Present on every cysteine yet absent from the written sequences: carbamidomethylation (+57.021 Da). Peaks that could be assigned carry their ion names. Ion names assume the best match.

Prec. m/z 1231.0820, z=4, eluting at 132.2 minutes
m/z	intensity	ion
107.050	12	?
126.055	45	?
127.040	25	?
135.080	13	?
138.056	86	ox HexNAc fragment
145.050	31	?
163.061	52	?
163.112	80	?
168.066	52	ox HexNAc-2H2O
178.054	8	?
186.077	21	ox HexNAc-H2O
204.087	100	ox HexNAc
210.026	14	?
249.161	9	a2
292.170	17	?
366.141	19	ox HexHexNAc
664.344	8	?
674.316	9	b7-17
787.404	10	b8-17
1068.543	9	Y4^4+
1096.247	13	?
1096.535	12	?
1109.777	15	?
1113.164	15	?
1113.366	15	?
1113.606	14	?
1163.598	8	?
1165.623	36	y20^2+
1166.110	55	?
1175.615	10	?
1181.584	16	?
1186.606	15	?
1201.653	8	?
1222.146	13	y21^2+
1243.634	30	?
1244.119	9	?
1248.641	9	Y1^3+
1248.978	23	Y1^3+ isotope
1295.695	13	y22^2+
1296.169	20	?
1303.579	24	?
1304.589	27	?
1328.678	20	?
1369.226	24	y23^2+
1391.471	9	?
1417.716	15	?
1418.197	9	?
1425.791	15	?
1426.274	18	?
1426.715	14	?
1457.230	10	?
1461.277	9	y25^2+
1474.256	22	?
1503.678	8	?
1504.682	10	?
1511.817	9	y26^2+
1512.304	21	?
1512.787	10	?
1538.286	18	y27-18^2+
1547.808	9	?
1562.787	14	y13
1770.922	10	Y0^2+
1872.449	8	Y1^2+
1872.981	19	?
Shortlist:
- YLGN[Glycan:HexNAc2Hex6]ATAIFFLPDEGKLQHLENELTHDIITK at M+2	0.90
PTMs: an N-glycan of composition HexNAc2Hex6 on N4 | Calculated monoisotopic mass: 4918.3057 Da | Bond coverage: 7 of 30 | From protein: Alpha-1-antitrypsin (SERPINA1, P01009) | Residues: 268-298 | Organism: Homo sapiens | Measured neutral mass: 4920.299 Da (M+2 peak)

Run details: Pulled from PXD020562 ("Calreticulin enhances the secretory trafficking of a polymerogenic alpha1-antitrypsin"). Sample source (organism): Homo sapiens. The sample: strain: Huh7.5; material: hepatoma cells; treatment: transfected with eYFP-ATZ; extract: GFP-Trap pull-down of eYFP-ATZ. The proteins underwent trypsin digestion. Fragmentation | HCD.